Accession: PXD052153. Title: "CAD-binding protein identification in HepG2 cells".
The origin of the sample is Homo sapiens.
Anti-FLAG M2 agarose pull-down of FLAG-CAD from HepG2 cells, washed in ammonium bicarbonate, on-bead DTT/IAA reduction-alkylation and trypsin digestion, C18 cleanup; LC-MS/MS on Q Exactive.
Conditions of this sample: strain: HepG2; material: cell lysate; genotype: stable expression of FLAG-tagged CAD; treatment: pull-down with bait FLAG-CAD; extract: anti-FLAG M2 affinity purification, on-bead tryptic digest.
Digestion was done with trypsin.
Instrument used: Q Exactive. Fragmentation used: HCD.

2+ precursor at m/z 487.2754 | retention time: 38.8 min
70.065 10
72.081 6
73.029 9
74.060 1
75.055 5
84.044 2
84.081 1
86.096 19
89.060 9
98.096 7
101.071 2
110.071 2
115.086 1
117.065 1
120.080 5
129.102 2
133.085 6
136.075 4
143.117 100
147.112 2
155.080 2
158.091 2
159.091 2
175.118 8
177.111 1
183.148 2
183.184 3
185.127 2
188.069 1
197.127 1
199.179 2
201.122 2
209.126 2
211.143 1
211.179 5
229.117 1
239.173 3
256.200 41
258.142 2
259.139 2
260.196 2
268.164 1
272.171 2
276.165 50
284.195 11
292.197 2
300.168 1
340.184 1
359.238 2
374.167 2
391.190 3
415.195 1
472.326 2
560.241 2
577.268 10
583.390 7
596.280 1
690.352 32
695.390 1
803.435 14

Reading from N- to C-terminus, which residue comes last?
It is arginine (R).

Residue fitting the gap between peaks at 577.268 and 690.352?
The residue matching the gap of 113.084 is leucine or isoleucine (L/I), residue mass 113.084.

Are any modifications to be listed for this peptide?
Yes, modified as follows: carbamidomethylation on the N-terminus.

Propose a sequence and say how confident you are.
(cam)-ILLWDTR - probable

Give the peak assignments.
175.118 = y1; 276.165 = y2; 391.190 = y3; 577.268 = y4; 690.352 = y5; 803.435 = y6; 284.195 = b2; 158.091 = y1-NH3; 259.139 = y2-NH3; 374.167 = y3-NH3; 560.241 = y4-NH3; 143.117 = a1; 256.200 = a2; 272.171 = int(LW-CO); 300.168 = int(LW); 415.195 = int(LWD); 74.060 = imm(T); 86.096 = imm(L/I); 159.091 = imm(W)

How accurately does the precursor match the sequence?
Expected m/z 487.2769; deviation -3.1 ppm.

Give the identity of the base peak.
m/z: 143.117 | Ion: a1 | Description: the first residue (I), charge 1+, minus CO